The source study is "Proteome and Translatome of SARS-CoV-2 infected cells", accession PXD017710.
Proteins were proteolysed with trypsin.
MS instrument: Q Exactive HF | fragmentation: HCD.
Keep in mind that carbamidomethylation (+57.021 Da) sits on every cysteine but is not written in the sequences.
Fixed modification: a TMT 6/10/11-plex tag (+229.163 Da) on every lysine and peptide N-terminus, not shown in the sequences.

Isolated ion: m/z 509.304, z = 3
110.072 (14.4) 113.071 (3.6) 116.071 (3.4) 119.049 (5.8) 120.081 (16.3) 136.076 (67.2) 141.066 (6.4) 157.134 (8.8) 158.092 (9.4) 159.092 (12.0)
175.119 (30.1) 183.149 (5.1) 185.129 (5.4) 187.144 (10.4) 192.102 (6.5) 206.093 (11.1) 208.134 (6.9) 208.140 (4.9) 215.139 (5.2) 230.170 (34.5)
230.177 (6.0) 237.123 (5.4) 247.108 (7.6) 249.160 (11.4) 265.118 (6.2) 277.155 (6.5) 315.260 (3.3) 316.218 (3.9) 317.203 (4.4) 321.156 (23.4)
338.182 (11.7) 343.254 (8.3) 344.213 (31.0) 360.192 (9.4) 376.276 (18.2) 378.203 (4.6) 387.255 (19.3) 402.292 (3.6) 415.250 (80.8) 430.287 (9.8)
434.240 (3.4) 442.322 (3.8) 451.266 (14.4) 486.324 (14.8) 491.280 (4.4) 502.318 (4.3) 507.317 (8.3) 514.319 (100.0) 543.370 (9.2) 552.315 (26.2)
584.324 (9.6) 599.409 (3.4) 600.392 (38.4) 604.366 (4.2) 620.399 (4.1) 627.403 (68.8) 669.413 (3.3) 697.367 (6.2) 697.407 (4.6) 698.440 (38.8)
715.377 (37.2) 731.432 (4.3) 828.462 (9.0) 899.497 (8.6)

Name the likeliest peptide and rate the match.
NAVLAIYTIYR
Estimated probability: 99%

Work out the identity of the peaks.
136.076 is immonium Y, 157.134 is LA-CO internal, 158.092 is y_1-NH3, 175.119 is y_1, 185.129 is LA internal, 187.144 is TI-CO internal, 215.139 is TI internal, 230.170 is tag ion, 237.123 is YT-CO internal, 247.108 is YT-H2O internal, 249.160 is IY-CO internal, 265.118 is YT internal, 277.155 is IY internal, 316.218 is a_1, 321.156 is y_2-NH3, 338.182 is y_2, 344.213 is b_1, 360.192 is IYT-H2O internal, 378.203 is IYT internal, 387.255 is a_2, 415.250 is b_2, 434.240 is y_3-NH3, 451.266 is y_3, 486.324 is a_3, 514.319 is b_3, 552.315 is y_4, 599.409 is a_4, 627.403 is b_4, 697.367 is y_5-H2O, 698.440 is b_5, 715.377 is y_5, 828.462 is y_6, 899.497 is y_7

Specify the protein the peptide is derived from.
Coatomer subunit beta (COPB1, P53618), residues 154 to 164.

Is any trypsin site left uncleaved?
Zero.

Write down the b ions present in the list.
b1, b2, b3, b4 and b5.